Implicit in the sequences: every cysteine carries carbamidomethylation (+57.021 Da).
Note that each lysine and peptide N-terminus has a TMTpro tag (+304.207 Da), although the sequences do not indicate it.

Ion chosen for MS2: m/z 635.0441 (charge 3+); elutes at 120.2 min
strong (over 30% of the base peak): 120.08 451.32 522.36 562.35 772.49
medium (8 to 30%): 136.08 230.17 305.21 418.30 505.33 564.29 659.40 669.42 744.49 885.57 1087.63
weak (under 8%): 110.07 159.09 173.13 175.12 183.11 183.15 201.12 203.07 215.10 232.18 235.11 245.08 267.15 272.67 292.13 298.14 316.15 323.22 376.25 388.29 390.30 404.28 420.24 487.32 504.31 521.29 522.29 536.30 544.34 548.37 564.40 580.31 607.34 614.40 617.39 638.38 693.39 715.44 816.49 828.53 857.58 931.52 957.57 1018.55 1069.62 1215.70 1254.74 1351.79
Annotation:
- 451.32: y1 +K
- 522.36: y2 +A
- 669.42: y3 +F
- 816.49: y4 +F
- 931.52: y5 +D
- 1018.55: y6 +S
- 418.30: b1 +L
- 505.33: b2 +S
- 562.35: b3 +G
- 659.40: b4 +P
- 772.49: b5 +L
- 885.57: b6 +I
- 1087.63: b8 +SD
- 487.32: b2-H2O
- 544.34: b3-H2O
- 1069.62: b8-H2O
- 390.30: a1
- 744.49: a5
- 857.58: a6
- 173.13: IS-CO internal
- 183.11: IS-H2O internal
- 201.12: IS internal
- 203.07: SD internal
- 298.14: ISD-H2O internal
- 316.15: ISD internal
- 120.08: imm(F)
- 305.21: cleaved tag
Call: LSGPLISDFFAK (0.99)
Bonds covered: 11 of 11
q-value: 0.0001
From protein: Cyclin dependent kinase inhibitor 1C (Cdkn1c, A0A140LJ83)
Position in protein: 129-140
Organism: Mus musculus
Observed mass: 1902.110 Da
Order taken from the database: none

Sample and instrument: organism=Mus musculus. The study asks whether the phosphatases Phlpp1 and Phlpp2 regulate endochondral ossification and how their loss changes chondrocyte signaling. Chondrocytes from wild type, Phlpp1-/-, Phlpp2-/- and Phlpp1/2 double knockout mice were profiled by TMTpro-multiplexed total and phospho-proteomics, alongside transcriptomics. Enzyme used for proteolysis: trypsin. Data were collected on Orbitrap Fusion Lumos.